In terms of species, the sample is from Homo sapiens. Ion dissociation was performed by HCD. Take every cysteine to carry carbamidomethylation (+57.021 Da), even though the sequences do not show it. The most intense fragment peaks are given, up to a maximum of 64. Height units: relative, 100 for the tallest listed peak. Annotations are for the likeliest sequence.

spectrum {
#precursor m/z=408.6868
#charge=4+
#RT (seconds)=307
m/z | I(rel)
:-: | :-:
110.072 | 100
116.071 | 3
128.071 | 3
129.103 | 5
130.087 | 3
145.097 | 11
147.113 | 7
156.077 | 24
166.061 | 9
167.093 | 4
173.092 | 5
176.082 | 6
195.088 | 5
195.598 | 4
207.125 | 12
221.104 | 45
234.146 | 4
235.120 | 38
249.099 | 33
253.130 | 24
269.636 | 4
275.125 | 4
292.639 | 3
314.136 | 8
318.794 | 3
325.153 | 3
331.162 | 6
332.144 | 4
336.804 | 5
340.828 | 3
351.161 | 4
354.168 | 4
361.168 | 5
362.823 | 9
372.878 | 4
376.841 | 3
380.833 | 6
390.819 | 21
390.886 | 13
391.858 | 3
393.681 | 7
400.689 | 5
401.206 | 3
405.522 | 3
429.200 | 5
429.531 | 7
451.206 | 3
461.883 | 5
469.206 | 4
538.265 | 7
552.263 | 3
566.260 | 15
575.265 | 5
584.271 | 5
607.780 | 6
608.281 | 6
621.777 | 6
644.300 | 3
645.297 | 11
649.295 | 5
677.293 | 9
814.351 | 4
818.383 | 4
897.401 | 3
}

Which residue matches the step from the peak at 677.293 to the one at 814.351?
The separation is 137.058, consistent with histidine (H) at residue mass 137.059.

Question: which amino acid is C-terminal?
Residue: histidine (H).

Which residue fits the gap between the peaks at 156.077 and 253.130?
gap=97.053; residue=proline (P); residue mass=97.053

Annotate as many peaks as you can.
110.07 → immonium H
156.08 → y(1)
167.09 → int(HG-CO)
195.09 → int(HG)
195.60 → y(3)++
221.10 → a(2)
235.12 → y(2)-H2O
249.10 → b(2)
253.13 → y(2)
275.13 → int(HH)
292.64 → y(5)++
332.14 → int(HGH)
361.17 → y(6)++
429.20 → int(HPHG)
429.53 → y(11)+++
461.88 → y(12)+++
469.21 → int(HGHH)
566.26 → int(PHGHH)
575.27 → y(10)++
584.27 → y(5)
621.78 → b(11)++
649.30 → a(6)
677.29 → b(6)
814.35 → b(7)
818.38 → y(7)

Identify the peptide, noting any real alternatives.
[Gln->pyro-Glu]-QHPHGHHPHGHHPH, probability 0.99

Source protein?
Histidine-rich glycoprotein (HRG, P04196), residues 379 to 392.

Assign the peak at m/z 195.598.
What appears at m/z 195.598 is y(3)++, namely the last 3 residues (HPH), charge 2+.

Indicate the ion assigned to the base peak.
Assignment for m/z 110.072: immonium H, i.e. the immonium ion of histidine.